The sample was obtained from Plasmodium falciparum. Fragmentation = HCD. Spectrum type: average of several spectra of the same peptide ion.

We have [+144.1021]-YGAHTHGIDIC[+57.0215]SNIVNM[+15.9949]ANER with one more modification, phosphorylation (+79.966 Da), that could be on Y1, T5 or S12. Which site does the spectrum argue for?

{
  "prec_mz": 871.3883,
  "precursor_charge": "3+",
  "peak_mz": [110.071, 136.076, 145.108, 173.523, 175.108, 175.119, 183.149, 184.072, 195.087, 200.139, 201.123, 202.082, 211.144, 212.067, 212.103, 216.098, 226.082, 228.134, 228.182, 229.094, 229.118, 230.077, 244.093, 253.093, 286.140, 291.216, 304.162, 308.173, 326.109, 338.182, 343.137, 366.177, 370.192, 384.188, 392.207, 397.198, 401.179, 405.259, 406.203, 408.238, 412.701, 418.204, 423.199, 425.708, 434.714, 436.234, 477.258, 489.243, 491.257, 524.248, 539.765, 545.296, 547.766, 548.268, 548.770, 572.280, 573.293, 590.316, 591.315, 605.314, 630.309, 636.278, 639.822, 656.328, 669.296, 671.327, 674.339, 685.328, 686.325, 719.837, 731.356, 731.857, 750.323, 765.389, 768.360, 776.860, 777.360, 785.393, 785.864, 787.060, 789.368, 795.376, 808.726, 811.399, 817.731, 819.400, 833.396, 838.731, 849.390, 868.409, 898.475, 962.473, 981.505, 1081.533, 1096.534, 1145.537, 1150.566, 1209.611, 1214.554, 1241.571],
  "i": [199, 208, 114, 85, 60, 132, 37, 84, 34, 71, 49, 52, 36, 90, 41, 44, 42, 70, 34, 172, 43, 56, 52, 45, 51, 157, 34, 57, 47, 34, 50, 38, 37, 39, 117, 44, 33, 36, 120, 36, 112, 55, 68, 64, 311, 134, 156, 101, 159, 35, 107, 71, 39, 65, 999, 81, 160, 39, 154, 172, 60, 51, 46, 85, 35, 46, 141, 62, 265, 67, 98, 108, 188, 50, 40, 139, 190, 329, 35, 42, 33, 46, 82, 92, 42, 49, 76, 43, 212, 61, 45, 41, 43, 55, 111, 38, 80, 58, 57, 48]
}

There is a fit between b7++ at 434.714, b9++ at 548.770 and b10++ at 605.314 and S12, and none between b7++ at 434.714, b9++ at 548.770 and b10++ at 605.314 and T5. Take b7++ at 434.714, b9++ at 548.770 and b10++ at 605.314: this evidence fits S12 and not Y1. The modification lies on S12, hence [+144.1021]-YGAHTHGIDIC[+57.0215]S[+79.9663]NIVNM[+15.9949]ANER.

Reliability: 99%
Peak labels: 110.071 [immonium H], 136.076 [immonium Y], 145.108 [tag ion], 175.119 [y1], 195.087 [HG internal], 200.139 [NI-CO internal], 201.123 [ID-CO internal], 216.098 [NE-CO internal], 226.082 [NE-H2O internal], 228.134 [NI internal], 229.118 [ID internal], 244.093 [NE internal], 286.140 [GID internal], 304.162 [y2], 308.173 [b1], 397.198 [b6-H2O++], 401.179 [y3-NH3], 406.203 [b6++], 408.238 [a3], 418.204 [y3], 423.199 [HGID internal], 425.708 [b7-H2O++], 434.714 [b7++], 436.234 [b3], 489.243 [y4], 491.257 [b8++], 539.765 [b9-H2O++], 545.296 [a4], 548.770 [b9++], 572.280 [y5-CH4SO], 573.293 [b4], 605.314 [b10++], 636.278 [y5], 656.328 [b5-H2O], 674.339 [b5], 685.328 [b11++], 686.325 [y6-CH4SO], 719.837 [b12-H3PO4++], 750.323 [y6], 776.860 [b13-H3PO4++], 777.360 [b13-H3PO4++ isotope], 785.393 [y7-CH4SO], 811.399 [b6], 833.396 [b14-H3PO4++], 838.731 [parent-H3PO4+++], 849.390 [y7], 898.475 [y8-CH4SO], 962.473 [y8], 981.505 [b8], 1096.534 [b9], 1145.537 [y10-H3PO4], 1209.611 [b10]